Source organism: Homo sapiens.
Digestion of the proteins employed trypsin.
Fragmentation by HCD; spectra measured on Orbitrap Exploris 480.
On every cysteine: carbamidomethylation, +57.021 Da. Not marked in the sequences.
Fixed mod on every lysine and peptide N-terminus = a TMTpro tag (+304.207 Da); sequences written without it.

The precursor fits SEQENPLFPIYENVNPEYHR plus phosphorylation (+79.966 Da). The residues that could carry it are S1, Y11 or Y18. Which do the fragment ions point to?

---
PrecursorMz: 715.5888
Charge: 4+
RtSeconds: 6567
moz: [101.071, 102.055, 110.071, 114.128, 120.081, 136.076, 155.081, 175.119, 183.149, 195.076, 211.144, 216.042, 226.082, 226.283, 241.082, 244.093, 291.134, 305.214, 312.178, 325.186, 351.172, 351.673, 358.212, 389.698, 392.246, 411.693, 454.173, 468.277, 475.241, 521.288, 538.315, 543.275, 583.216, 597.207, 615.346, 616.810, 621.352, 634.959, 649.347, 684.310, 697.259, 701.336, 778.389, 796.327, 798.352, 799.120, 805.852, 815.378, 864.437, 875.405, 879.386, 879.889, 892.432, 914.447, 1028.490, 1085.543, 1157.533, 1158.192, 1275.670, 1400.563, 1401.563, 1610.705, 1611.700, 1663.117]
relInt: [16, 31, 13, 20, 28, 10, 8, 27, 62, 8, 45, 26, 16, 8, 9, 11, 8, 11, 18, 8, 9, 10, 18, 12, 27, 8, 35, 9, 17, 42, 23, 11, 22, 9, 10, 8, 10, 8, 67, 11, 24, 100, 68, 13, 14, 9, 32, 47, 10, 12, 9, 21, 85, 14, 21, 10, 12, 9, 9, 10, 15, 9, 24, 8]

The modification lies on Y11, hence SEQENPLFPIY[Phospho]ENVNPEYHR. Take y5 at 701.336, y6 at 815.378 and y8 at 1028.490: this evidence fits Y11 and not Y18. Localization to Y11 is in line with b3 at 649.347, b4 at 778.389 and b5 at 892.432; localization to S1 is not.

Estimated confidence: firm
Interpreted peaks:
y1: 175.119
y2: 312.178
y3: 475.241
y5: 701.336
y5^2: 351.172
y6: 815.378
y7: 914.447
y8: 1028.490
y9: 1157.533
y10: 1400.563
y12: 1610.705
y12^2: 805.852
y13^2: 879.386
b1: 392.246
b2: 521.288
b3: 649.347
b4: 778.389
b5: 892.432
y5-NH3: 684.310
y6-NH3: 798.352
b5-NH3: 875.405
b7-NH3: 1085.543
a3: 621.352
a5: 864.437
int. PL-CO: 183.149
int. PL: 211.144
int. EN-H2O: 226.082
int. EN: 244.093
int. NPL: 325.186
int. PLF: 358.212
int. PIY[Phospho]: 454.173
int. PIY[Phospho]E: 583.216
int. PIY[Phospho]EN: 697.259
int. PIY[Phospho]ENV: 796.327
immonium Q: 101.071
immonium E: 102.055
immonium H: 110.071
immonium F: 120.081
immonium Y: 136.076
immonium Y(ph): 216.042
tag ion: 305.214
y10+i: 1401.563